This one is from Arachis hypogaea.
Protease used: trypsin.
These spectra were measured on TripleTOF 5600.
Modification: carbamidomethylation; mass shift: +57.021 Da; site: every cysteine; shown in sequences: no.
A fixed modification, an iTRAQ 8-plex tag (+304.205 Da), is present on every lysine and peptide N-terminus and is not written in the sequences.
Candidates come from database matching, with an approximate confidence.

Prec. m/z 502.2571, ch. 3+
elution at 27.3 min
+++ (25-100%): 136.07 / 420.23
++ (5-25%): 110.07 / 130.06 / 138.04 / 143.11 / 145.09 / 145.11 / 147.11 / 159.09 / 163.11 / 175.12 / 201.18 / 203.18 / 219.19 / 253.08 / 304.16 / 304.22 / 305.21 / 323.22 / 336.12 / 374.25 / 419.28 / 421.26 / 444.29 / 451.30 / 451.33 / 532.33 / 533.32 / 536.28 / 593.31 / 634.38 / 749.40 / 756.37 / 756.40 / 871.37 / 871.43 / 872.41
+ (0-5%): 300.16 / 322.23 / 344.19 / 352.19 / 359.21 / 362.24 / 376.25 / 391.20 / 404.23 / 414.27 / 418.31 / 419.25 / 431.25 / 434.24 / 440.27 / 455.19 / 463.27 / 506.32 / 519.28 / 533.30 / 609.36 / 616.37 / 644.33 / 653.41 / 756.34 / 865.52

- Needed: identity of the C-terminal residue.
  R, arginine.

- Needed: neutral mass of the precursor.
  1503.749 Da; that is (m/z − 1.00728) times 3.

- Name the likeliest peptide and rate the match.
  DITDYGDFVR
Confidence: secure, 99%
Competing matches: none close

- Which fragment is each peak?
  {"imm. Y": 136.07, "y1": 175.12, "internal DYG": 336.12, "y3-17": 404.23, "b1": 420.23, "y3": 421.26, "b2": 533.32, "y4": 536.28, "y5": 593.31, "b3-18": 616.37, "b3": 634.38, "b4": 749.40, "y6": 756.37}

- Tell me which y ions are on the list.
  y1, y3, y4, y5 and y6.

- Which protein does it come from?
  tRNA-5-taurinomethyluridine 2-sulfurtransferase (Ahy_A02g009581, A0A445EHG4), residues 744 to 753 (shared; other genes: 1).